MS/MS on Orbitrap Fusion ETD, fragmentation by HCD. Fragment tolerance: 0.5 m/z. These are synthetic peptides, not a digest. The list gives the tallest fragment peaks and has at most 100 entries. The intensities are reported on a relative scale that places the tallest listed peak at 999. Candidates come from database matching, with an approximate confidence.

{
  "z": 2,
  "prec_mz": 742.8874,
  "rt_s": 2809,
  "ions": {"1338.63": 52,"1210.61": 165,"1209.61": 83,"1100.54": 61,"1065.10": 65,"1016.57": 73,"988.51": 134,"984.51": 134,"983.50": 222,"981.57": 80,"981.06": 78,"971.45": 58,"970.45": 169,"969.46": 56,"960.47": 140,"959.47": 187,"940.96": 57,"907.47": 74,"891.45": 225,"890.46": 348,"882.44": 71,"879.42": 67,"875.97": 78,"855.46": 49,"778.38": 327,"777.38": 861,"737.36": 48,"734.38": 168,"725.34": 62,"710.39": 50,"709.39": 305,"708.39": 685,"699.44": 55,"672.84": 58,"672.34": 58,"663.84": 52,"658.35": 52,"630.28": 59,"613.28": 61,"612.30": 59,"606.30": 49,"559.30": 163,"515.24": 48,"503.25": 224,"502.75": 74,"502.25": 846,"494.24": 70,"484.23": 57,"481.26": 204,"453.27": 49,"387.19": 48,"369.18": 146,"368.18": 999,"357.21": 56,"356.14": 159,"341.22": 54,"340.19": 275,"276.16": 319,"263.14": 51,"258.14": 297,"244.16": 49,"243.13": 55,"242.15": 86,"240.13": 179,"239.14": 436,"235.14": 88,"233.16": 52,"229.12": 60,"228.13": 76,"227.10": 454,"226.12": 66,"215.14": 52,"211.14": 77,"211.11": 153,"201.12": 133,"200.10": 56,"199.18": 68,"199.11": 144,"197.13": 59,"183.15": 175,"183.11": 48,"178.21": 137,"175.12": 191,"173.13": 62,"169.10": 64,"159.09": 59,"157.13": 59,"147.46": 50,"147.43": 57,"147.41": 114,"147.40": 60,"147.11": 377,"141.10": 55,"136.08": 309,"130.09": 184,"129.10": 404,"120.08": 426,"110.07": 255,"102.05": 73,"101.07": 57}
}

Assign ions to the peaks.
[(101.07, "a1"), (120.08, "immonium F"), (157.13, "y1-H2O"), (175.12, "y1"), (258.14, "b2-H2O or y2-H2O"), (276.16, "y2 or b2"), (484.23, "y4-H2O"), (502.25, "y4"), (612.30, "y5-H2O"), (613.28, "y5-NH3"), (630.28, "y5"), (708.39, "b5"), (709.39, "b5 13C"), (777.38, "y6"), (778.38, "y6 13C"), (855.46, "b6"), (983.50, "b7"), (984.51, "b7 13C"), (1209.61, "b9 or y9"), (1338.63, "y10-H2O")]

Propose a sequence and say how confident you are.
QM(+15.99)FREFQLLTR
Assignment confidence: confident, 99%

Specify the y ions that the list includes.
y1, y4, y5 and y6.

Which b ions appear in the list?
b5, b6 and b7.